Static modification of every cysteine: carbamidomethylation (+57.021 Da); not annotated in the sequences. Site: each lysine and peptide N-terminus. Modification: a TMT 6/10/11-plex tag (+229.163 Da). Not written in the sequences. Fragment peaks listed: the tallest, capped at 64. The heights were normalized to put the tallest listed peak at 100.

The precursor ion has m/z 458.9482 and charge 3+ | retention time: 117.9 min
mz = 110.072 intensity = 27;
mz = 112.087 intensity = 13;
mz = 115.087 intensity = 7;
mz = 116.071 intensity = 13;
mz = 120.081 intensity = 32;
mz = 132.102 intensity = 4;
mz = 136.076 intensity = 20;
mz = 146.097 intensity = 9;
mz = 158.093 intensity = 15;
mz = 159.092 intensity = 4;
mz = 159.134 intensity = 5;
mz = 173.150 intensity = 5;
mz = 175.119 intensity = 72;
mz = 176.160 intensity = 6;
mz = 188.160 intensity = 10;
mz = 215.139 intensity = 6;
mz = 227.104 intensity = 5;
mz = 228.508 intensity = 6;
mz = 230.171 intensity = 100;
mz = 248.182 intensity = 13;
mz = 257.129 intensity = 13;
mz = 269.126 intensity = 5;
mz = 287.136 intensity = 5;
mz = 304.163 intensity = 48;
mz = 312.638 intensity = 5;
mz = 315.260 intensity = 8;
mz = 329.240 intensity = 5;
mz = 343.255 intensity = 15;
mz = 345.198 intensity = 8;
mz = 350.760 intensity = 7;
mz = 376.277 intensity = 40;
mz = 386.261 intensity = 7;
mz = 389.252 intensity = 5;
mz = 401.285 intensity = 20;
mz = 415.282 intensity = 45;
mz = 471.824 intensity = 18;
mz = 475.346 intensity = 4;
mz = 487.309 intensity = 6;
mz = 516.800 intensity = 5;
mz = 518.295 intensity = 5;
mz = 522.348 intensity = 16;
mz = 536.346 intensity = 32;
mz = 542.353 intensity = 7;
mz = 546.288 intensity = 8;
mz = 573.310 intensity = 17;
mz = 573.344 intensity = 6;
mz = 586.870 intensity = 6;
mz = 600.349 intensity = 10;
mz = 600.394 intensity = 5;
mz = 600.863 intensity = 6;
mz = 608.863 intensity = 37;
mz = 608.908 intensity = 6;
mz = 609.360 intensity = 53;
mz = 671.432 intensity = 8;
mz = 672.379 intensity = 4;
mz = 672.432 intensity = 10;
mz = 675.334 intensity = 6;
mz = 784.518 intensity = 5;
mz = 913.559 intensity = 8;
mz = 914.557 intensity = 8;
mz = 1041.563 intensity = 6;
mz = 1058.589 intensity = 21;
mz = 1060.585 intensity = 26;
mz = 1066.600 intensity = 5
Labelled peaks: 112.087: Imm-R-NH3, 158.093: y1-NH3, 175.119: y1, 230.171: intact tag, 287.136: y2-NH3, 304.163: y2, 315.260: a1, 343.255: b1, 350.760: b2++, 415.282: b3++, 471.824: b4++, 516.800: y6++, 536.346: b5++, 546.288: y4, 600.394: int KEI, 600.863: b6++, 675.334: y5
Rank 1: LKEIEER
Estimated confidence: 0.98
Mods: only the fixed ones; Monoisotopic mass: 1373.8284 Da; Cleavages seen: 6 of 6; From protein: Heat shock protein 104 (HSP104, P31539); Protein positions: 788-794; Neutral mass: 1373.823 Da

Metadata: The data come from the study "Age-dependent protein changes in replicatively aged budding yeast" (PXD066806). The origin of the sample is Saccharomyces cerevisiae. Conditions of this sample: strain: BY4743 (diploid); material: isolated nuclei. Cleavage enzyme: trypsin. MS instrument: Q Exactive.